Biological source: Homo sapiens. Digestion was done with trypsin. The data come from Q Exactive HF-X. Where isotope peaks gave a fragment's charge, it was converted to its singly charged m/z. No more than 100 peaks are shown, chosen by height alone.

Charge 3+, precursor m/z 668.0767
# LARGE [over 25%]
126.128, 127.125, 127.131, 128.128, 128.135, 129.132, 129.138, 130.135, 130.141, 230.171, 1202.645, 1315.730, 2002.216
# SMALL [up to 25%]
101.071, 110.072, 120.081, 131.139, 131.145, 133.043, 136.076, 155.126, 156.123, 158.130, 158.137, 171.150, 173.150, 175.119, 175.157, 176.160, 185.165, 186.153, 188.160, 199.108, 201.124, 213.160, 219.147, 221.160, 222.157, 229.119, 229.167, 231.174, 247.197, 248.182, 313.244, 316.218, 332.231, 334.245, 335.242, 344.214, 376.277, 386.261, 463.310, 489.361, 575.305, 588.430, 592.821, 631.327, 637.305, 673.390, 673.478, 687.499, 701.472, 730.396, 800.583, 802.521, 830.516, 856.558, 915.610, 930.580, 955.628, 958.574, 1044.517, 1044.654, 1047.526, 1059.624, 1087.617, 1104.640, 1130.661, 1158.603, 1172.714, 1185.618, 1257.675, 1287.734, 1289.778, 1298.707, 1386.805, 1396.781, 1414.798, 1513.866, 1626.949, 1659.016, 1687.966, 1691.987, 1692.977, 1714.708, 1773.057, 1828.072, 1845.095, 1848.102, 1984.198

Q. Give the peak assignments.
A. y1 +K(+229.16) at 376.277, y2 +L at 489.361, y3 +V at 588.430, y4 +V at 687.499, y5 +I at 800.583, y6 +D at 915.610, y7 +E at 1044.654, y8 +Q at 1172.714, y10 +K(+229.16)E at 1659.016, b1 +(+229.16)-N at 344.214, b2 +K(+229.16) at 701.472, b3 +E at 830.516, b4 +Q at 958.574, b5 +E at 1087.617, b6 +D at 1202.645, b7 +I at 1315.730, b8 +V at 1414.798, b9 +V at 1513.866, b10 +L at 1626.949, b6-17 at 1185.618, b6-18(2+) at 592.821, b7-17 at 1298.707, b8-18 at 1396.781, a1 at 316.218, a2 at 673.478, a3 at 802.521, a4 at 930.580, a5 at 1059.624, a7 at 1287.734, a8 at 1386.805, precursor at 2002.216, int(IV-28) at 185.165, int(DI-28) at 201.124, int(IV) at 213.160, int(DI) at 229.119, Q immonium at 101.071, whole tag at 230.171, reporter ion at 126.128, reporter ion at 127.125, reporter ion at 127.131, reporter ion at 128.128, reporter ion at 128.135, reporter ion at 129.132, reporter ion at 129.138, reporter ion at 130.135, reporter ion at 130.141, reporter ion at 131.139, reporter ion at 131.145, whole tag isotope at 231.174

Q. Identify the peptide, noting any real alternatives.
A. (+229.16)-NK(+229.16)EQEDIVVLK(+229.16) (99%)

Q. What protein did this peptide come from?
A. Intersectin-1 (ITSN1, Q15811), residues 462 to 472.

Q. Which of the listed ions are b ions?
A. b1, b2, b3, b4, b5, b6, b7, b8, b9 and b10.

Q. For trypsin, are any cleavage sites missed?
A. No cut occurred after K2, so the count is 1.